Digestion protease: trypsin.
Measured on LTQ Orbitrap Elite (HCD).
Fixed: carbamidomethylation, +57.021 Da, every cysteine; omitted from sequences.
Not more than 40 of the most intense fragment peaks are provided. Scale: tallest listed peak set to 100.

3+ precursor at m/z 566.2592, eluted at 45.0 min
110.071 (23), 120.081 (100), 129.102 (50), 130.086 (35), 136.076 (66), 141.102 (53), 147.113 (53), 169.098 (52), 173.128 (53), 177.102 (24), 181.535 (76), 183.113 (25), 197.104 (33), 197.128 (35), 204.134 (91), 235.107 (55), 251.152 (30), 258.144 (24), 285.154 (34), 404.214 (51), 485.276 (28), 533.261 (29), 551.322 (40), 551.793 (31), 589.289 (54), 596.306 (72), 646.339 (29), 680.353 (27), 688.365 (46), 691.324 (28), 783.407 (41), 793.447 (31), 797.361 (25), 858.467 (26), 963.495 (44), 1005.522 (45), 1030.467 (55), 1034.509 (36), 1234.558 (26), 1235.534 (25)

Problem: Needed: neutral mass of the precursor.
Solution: That works out to 1695.756 Da: (m/z − 1.00728) × 3.

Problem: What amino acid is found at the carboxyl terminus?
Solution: Lysine (K).

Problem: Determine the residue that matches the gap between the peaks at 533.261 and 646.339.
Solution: The spacing comes out at 113.078. That corresponds to leucine or isoleucine (L/I), residue mass 113.084.

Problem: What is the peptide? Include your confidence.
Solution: LSDFGFSCHLEAGEK
Match confidence: firm, 99%

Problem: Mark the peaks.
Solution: [(147.11, "y1"), (404.21, "y4"), (533.26, "y5"), (646.34, "y6"), (783.41, "y7"), (1030.47, "y9"), (1234.56, "y11"), (691.32, "y12++"), (129.10, "y1-H2O"), (130.09, "y1-NH3"), (258.14, "y2-H2O"), (183.11, "b2-H2O"), (173.13, "a2"), (110.07, "imm(H)"), (120.08, "imm(F)")]

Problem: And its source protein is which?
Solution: Phosphorylase b kinase gamma catalytic chain, liver/testis isoform (Phkg2, Q9DB30), residues 169 to 183.

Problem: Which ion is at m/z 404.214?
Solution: Ion: y4. m/z: 404.214. Corresponds to the last 4 residues (AGEK), charge 1+.

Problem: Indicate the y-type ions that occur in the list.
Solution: y1, y4, y5, y6, y7, y9, y11 and y12.

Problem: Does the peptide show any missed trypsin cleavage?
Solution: Zero missed sites.